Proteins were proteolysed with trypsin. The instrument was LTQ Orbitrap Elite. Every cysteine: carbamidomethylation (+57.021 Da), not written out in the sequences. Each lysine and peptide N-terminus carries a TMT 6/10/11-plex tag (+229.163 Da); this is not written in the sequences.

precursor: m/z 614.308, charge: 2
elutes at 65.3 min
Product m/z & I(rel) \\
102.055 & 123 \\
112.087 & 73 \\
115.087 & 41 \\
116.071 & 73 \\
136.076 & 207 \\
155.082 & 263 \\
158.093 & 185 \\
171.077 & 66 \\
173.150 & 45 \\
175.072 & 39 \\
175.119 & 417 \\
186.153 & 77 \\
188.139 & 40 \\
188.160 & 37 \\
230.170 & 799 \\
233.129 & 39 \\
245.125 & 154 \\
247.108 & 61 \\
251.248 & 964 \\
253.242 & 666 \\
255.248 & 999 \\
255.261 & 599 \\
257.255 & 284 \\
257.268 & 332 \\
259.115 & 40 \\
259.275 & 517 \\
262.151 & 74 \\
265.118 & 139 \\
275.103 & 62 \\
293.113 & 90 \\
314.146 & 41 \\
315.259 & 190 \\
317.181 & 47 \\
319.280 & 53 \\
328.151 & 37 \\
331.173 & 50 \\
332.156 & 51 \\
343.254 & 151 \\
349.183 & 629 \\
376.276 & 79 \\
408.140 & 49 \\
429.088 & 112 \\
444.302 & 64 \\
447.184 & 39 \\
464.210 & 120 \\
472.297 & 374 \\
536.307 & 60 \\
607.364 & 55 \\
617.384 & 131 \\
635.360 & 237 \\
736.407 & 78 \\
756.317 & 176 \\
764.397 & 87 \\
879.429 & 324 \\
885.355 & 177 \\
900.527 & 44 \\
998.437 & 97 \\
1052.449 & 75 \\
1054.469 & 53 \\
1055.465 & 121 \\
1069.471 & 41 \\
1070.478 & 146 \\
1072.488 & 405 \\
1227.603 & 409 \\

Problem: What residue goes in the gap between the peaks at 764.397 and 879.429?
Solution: Spacing 115.032 -> aspartate (D), residue mass 115.027.

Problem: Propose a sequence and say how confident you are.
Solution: IEYEDSSR, probability 99%

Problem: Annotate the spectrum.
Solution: y1 (175.119), y2 (262.151), y3 (349.183), y4 (464.210), y6 (756.317), y7 (885.355), b1 (343.254), b2 (472.297), b3 (635.360), b4 (764.397), b5 (879.429), y1-NH3 (158.093), y2-NH3 (245.125), y3-H2O (331.173), y3-NH3 (332.156), y4-NH3 (447.184), a1 (315.259), a2 (444.302), a3 (607.364), a4 (736.407), precursor (1227.603), int(YED) (408.140), immonium E (102.055), immonium R-NH3 (112.087), immonium Y (136.076), tag ion (230.170)

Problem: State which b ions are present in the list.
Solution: b1, b2, b3, b4 and b5.

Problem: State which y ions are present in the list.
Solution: y1, y2, y3, y4, y6 and y7.